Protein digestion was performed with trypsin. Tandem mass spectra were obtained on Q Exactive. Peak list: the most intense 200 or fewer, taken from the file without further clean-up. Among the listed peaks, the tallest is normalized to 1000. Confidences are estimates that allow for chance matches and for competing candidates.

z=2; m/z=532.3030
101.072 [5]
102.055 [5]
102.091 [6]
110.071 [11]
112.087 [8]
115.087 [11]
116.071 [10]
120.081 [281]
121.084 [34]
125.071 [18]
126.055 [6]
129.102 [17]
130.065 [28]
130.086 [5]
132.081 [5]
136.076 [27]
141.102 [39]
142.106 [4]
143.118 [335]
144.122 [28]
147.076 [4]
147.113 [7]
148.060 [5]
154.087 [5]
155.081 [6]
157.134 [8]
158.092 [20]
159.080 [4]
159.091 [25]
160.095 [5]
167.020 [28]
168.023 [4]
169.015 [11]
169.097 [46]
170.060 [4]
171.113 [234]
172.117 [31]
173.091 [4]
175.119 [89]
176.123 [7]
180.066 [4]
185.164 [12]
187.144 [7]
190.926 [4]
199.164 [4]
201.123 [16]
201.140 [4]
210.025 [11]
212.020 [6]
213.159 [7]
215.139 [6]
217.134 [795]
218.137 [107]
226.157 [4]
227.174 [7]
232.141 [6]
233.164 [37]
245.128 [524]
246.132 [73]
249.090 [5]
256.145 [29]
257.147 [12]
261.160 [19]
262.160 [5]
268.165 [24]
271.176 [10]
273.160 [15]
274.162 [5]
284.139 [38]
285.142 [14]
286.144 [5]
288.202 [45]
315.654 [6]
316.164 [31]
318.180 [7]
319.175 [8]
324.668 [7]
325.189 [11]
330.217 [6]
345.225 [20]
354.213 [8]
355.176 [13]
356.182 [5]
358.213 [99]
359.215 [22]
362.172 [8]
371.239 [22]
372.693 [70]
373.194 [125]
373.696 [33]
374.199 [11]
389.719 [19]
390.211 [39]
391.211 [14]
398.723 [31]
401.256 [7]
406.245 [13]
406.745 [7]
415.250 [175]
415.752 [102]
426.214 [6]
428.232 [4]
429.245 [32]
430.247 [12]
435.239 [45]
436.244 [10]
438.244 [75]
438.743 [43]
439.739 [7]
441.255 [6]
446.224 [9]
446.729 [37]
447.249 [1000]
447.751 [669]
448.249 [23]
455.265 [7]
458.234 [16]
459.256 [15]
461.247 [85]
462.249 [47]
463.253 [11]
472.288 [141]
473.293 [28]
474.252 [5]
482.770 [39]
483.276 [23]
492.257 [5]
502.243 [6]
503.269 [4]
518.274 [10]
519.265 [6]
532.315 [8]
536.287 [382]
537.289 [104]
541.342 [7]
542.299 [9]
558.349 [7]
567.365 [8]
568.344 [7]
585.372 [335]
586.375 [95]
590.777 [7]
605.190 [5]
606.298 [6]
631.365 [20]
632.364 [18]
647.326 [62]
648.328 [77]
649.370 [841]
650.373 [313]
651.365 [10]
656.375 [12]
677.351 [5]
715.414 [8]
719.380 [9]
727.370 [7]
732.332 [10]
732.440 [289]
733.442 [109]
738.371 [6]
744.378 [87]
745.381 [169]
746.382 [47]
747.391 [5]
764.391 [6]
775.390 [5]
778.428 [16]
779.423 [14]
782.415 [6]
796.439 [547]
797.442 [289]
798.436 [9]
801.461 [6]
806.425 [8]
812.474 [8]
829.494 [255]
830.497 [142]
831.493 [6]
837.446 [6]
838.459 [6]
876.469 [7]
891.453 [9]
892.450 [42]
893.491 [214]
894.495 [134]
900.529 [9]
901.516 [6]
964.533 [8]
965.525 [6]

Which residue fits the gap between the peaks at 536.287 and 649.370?
With a residue mass of 113.084, leucine or isoleucine (L/I) matches the gap of 113.083.

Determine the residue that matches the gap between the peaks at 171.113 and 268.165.
The distance between the peaks is 97.052, which fits the residue mass of proline (P), 97.053.

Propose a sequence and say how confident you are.
* VAPFLTM[+15.9949]LR (99%)

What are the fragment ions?
175.119 [y1 +R]; 288.202 [y2 +L]; 435.239 [y3 +M[+15.9949]]; 536.287 [y4 +T]; 649.370 [y5 +L]; 325.189 [y5++]; 796.439 [y6 +F]; 398.723 [y6++]; 893.491 [y7 +P]; 447.249 [y7++]; 964.533 [y8 +A]; 482.770 [y8++]; 171.113 [b2 +VA]; 268.165 [b3 +P]; 158.092 [y1-NH3]; 271.176 [y2-NH3]; 371.239 [y3-CH4SO]; 472.288 [y4-CH4SO]; 518.274 [y4-H2O]; 519.265 [y4-NH3]; 585.372 [y5-CH4SO]; 631.365 [y5-H2O]; 732.440 [y6-CH4SO]; 778.428 [y6-H2O]; 389.719 [y6-H2O++]; 390.211 [y6-NH3++]; 829.494 [y7-CH4SO]; 876.469 [y7-NH3]; 415.250 [y7-CH4SO++]; 438.244 [y7-H2O++]; 900.529 [y8-CH4SO]; 474.252 [y8-NH3++]; 143.118 [a2]; 141.102 [internal AP-CO]; 169.097 [internal AP]; 187.144 [internal LT-CO]; 215.139 [internal LT]; 217.134 [internal PF-CO]; 233.164 [internal FL-CO]; 245.128 [internal PF]; 249.090 [internal TM[+15.9949]]; 261.160 [internal FL]; 316.164 [internal APF]; 358.213 [internal PFL]; 362.172 [internal LTM[+15.9949]]; 606.298 [internal PFLTM[+15.9949]]; 719.380 [internal PFLTM[+15.9949]L]; 112.087 [imm. R-NH3]; 120.081 [imm. F]; 121.084 [imm. F M+1]; 142.106 [internal AP-CO M+1]; 144.122 [a2 M+1]; 172.117 [b2 M+1]; 176.123 [y1 M+1]; 218.137 [internal PF-CO M+1]; 246.132 [internal PF M+1]; 359.215 [internal PFL M+1]; 415.752 [y7-CH4SO++ M+1]; 436.244 [y3 M+1]; 438.743 [y7-H2O++ M+1]; 447.751 [y7++ M+1]; 448.249 [y7++ M+2]; 473.293 [y4-CH4SO M+1]; 483.276 [y8++ M+1]; 537.289 [y4 M+1]; 586.375 [y5-CH4SO M+1]; 650.373 [y5 M+1]; 733.442 [y6-CH4SO M+1]; 797.442 [y6 M+1]; 830.497 [y7-CH4SO M+1]; 831.493 [y7-CH4SO M+2]; 894.495 [y7 M+1]

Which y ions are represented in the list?
y1, y2, y3, y4, y5, y6, y7 and y8.

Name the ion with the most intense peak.
m/z 447.249 represents y7++, namely the last 7 residues (PFLTMLR), charge 2+.

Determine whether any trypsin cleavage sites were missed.
The peptide contains none.

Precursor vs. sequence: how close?
With a calculated m/z of 532.3021, the error comes to +1.7 ppm.